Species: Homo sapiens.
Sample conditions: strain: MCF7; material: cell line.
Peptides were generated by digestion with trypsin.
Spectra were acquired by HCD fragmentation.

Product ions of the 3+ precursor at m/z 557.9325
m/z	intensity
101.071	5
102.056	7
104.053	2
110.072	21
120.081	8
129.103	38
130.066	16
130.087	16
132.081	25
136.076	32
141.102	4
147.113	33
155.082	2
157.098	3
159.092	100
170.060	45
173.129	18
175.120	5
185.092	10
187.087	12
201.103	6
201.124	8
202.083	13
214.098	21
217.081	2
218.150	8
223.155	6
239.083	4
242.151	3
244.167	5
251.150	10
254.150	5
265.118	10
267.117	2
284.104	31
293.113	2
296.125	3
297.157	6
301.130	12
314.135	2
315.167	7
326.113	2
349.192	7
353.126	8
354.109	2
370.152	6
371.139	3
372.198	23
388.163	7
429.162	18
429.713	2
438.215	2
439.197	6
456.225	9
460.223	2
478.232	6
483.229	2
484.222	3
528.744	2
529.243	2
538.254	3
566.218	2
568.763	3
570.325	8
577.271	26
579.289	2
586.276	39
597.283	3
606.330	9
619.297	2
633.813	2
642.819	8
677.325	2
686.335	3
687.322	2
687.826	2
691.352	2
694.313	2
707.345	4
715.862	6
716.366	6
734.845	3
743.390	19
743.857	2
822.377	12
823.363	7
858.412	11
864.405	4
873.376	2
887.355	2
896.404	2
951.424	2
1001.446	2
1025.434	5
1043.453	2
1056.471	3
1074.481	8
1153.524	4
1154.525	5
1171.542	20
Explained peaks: imm E at 102.056, imm M at 104.053, imm H at 110.072, y_1-H2O+ at 129.103, y_1-NH3+ at 130.087, y_1+ at 147.113, PS-CO internal at 157.098, imm W at 159.092, PS internal at 185.092, y_2-NH3+ at 201.124, NS internal at 202.083, SE internal at 217.081, y_2+ at 218.150, b_2-NH3+ at 284.104, PSE-H2O internal at 296.125, NSL-H2O internal at 297.157, b_2+ at 301.130, PSE internal at 314.135, NSL internal at 315.167, y_3+ at 349.192, b_3-H2O+ at 370.152, b_3-NH3+ at 371.139, y_6++ at 372.198, b_3+ at 388.163, PSEN[+0.9840] internal at 429.162, y_7++ at 429.713, y_4-H2O+ at 460.223, y_4+ at 478.232, b_4-NH3+ at 484.222, y_9-H2O++ at 528.744, y_9-H2O++ iso1 at 529.243, PSEN[+0.9840]H internal at 566.218, y_10-H2O++ at 577.271, y_10++ at 586.276, y_5+ at 606.330, y_11-H2O++ at 633.813, y_11++ at 642.819, y_12-H2O++ at 677.325, y_12++ at 686.335, PSEN[+0.9840]HK internal at 694.313, y_13-NH3++ at 734.845, y_6+ at 743.390, y_7+ at 858.412, y_9-H2O+ at 1056.471, y_9+ at 1074.481, y_10-H2O+ at 1153.524, y_10-NH3+ at 1154.525, y_10+ at 1171.542
Peptide: WNSLPSEN[+0.9840]HKEMAK - high
Elemental formula: C72H110N20O24S
Precursor mass error: +2.0 ppm
Explained intensity: 61%
Bond coverage: 11 of 13
Source protein: Mitochondrial import receptor subunit TOM34 (TOMM34, Q15785)
Measured neutral mass: 1670.776 Da
Residues whose order the peaks leave open: W1-N2, S6-E7